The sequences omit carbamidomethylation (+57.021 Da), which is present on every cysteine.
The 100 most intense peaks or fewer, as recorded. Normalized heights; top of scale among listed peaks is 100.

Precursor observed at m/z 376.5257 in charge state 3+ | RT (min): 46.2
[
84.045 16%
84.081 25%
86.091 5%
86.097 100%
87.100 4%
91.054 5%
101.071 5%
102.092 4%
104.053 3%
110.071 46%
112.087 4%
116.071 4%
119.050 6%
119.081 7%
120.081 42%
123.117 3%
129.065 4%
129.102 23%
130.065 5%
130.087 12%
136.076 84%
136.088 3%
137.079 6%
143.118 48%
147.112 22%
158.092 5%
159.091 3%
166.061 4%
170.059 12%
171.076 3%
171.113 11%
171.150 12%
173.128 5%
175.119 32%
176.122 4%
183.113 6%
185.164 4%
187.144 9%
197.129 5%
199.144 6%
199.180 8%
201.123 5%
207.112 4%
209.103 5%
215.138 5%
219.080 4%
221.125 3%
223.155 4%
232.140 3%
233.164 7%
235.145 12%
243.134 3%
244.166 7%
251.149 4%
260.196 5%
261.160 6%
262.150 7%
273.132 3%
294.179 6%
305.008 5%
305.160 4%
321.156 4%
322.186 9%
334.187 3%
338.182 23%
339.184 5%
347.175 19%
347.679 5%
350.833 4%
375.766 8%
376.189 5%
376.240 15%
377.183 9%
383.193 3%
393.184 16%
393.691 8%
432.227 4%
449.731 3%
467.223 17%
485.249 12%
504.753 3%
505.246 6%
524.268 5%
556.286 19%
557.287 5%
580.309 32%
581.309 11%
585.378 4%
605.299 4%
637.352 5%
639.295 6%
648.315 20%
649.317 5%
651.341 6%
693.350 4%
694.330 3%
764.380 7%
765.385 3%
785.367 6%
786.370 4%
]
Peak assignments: y1 +R 175.119; y2 +F 322.186; y3 +Y 485.249; y3²⁺ 243.134; y4 +Y 648.315; y5 +H 785.367; y5²⁺ 393.184; y6²⁺ +L 449.731; y1-NH3 158.092; y2-NH3 305.160; y7-NH3²⁺ 505.246; Q-NH3 immonium 84.045; L/I immonium 86.097; Q immonium 101.071; H immonium 110.071; R-NH3 immonium 112.087; F immonium 120.081; Y immonium 136.076; L/I immonium 13C 87.100; Y immonium 13C 137.079; y1 13C 176.122; y4 13C 649.317; y5 13C 786.370
Proposed peptide: TQLHYYFR 0.99
Modifications: none | Share of listed intensity explained: 42% | Neutral mass: 1126.555 Da | Residues whose order the peaks leave open: T1-Q2

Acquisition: Cleaved with trypsin. Instrument used: Q Exactive HF-X. Fragmentation used: HCD.